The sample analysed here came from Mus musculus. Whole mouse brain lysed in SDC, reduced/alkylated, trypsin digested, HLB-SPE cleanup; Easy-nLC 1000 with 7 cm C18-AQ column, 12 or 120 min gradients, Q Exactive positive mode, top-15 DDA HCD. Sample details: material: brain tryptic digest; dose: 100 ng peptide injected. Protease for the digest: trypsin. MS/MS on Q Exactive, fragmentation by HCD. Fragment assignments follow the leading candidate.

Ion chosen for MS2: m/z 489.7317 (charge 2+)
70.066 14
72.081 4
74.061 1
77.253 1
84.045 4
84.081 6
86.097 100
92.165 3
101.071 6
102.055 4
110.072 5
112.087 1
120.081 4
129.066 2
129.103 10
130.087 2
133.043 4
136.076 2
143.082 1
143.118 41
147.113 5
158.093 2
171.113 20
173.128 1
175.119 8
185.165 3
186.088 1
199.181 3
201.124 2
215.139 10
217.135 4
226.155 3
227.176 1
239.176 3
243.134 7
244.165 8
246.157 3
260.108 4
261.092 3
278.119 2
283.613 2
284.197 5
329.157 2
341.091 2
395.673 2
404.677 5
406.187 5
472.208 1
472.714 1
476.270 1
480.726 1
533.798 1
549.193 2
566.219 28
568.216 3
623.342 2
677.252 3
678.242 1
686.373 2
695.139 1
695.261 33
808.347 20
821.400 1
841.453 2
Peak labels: y1 +R 175.119, y2 +A 246.157, y3 +C[Carbamidomethyl] 406.187, y4 +C[Carbamidomethyl] 566.219, y4^2 283.613, y5 +E 695.261, y6 +L 808.347, y6^2 404.677, b2 +GL 171.113, b3 +L 284.197, y1-17 158.093, y4-17 549.193, y5-18 677.252, y5-17 678.242, y6-18^2 395.673, a2 143.118, p-18^2 480.726, internal-LL-28 199.181, internal-LE-28 215.139, internal-LL 227.176, internal-LE 243.134, imm E-18 84.045, imm L/I 86.097, imm E 102.055, imm R-17 112.087, imm C(cam) 133.043
Peptide call: GLLEC[Carbamidomethyl]C[Carbamidomethyl]AR
Assignment confidence: very strong
Calculated mass: 977.4423 Da
Measured neutral mass: 977.449 Da
Order taken from the database: G1-L2